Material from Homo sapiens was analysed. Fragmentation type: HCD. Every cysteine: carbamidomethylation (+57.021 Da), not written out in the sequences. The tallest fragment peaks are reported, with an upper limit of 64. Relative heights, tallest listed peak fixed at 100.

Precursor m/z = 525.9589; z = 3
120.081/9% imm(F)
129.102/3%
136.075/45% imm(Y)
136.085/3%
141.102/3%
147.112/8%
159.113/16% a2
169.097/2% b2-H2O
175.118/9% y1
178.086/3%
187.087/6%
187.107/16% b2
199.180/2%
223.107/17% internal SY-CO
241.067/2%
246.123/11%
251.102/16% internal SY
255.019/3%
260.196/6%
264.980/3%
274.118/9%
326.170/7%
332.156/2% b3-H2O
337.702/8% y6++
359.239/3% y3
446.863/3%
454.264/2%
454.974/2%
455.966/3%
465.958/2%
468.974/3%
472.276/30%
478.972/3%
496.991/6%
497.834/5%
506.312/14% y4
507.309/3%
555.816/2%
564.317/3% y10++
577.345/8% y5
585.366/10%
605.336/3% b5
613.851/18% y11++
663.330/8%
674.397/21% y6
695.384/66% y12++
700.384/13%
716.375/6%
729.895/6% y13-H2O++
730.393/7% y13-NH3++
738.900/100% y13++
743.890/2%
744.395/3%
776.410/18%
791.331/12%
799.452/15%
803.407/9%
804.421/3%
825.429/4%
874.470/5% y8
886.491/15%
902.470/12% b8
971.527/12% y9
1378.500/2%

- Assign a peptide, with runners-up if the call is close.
  VSYVRPAEPAFLAR, probability 99%

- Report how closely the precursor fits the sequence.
  The calculated m/z comes out at 525.9596, for an error of -1.3 ppm.

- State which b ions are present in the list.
  b2, b5 and b8.

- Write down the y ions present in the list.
  y1, y3, y4, y5, y6, y8, y9, y10, y11, y12 and y13.

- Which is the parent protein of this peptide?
  Uncharacterized protein KIAA1143 (KIAA1143, Q96AT1), residues 7 to 20.